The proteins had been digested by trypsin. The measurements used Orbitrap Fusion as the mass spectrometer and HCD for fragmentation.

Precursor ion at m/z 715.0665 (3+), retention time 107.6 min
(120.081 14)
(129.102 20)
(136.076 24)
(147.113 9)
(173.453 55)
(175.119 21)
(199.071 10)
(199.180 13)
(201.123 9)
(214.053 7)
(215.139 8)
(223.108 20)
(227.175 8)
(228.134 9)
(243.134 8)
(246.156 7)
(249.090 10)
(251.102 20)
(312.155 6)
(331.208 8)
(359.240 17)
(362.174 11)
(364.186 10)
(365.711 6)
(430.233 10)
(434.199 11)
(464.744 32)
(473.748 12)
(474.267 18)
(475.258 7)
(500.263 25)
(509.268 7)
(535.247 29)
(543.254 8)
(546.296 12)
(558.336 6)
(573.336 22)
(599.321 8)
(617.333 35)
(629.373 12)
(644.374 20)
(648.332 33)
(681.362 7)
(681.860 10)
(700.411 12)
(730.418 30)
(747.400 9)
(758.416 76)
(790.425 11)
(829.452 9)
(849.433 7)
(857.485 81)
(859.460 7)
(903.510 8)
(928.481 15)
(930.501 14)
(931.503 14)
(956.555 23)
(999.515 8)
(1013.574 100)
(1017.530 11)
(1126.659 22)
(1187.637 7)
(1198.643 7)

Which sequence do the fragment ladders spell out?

The precursor, m/z 715.0665 with charge state 3+, has neutral mass 2142.178 Da.

y ions, from the C-terminus, starting at water plus a proton (19.018):
y1 175.119: +156.101 = R
y2 246.156: +71.037 = A
y3 359.240: +113.084 = L/I
y4 474.267: +115.027 = D
y5 573.336: +99.069 = V
y6 644.374: +71.038 = A
y7 758.416: +114.042 = N
y8 857.485: +99.069 = V
y9 956.555: +99.070 = V
y10 1013.574: +57.019 = G
y11 1126.659: +113.085 = L/I
The whole peptide (MH+) lies 1016.53 above the last y ion, matching an open gap

b ions, from the N-terminus, starting at a proton (1.007):
b2 249.090: +248.083 = perhaps M(+15.99) + T (order unknown)
b3 362.174: +113.084 = L/I
b4 475.258: +113.084 = L/I
b5 546.296: +71.038 = A
b6 617.333: +71.037 = A
b7 730.418: +113.085 = L/I
b8 859.460: +129.042 = E
b10 1017.530: +158.070 = perhaps A + S, or G + T (order unknown)
b12 1187.637: +170.107 = perhaps A + V, or G + L/I (order unknown)

What the steps support is [248.083]LLAALE[158.070]LGVVNAVDLAR; they leave the rest open. Mass does not tell L from I, so L stands for either.

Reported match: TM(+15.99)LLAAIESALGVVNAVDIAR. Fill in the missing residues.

TM(+15.99) weighs 248.083, for the gap of 248.083.
SA weighs 158.069, for the gap of 158.070.
Calculated mass 2142.172 Da; observed 2142.178 Da.

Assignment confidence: 99%
Explained peaks: y1 at 175.119; y2 at 246.156; y3 at 359.240; y4 at 474.267; y5 at 573.336; y6 at 644.374; y7 at 758.416; y8 at 857.485; y9 at 956.555; y10 at 1013.574; y11 at 1126.659; b2 at 249.090; b3 at 362.174; b4 at 475.258; b5 at 546.296; b6 at 617.333; b7 at 730.418; b8 at 859.460; b10 at 1017.530; b12 at 1187.637; b6-H2O at 599.321; b9-H2O at 928.481; b10-H2O at 999.515; int(LL-CO) at 199.180; int(IE-CO) at 215.139; int(LL) at 227.175; int(IE) at 243.134
Likely also present: SYLIDLNYDITEAANIGVR (3+, m/z 714.04): b2 at 251.102; y3 at 331.208; b3 at 364.186; y5 at 558.336; y6 at 629.373; y7 at 700.411; y8 at 829.452; y9 at 930.501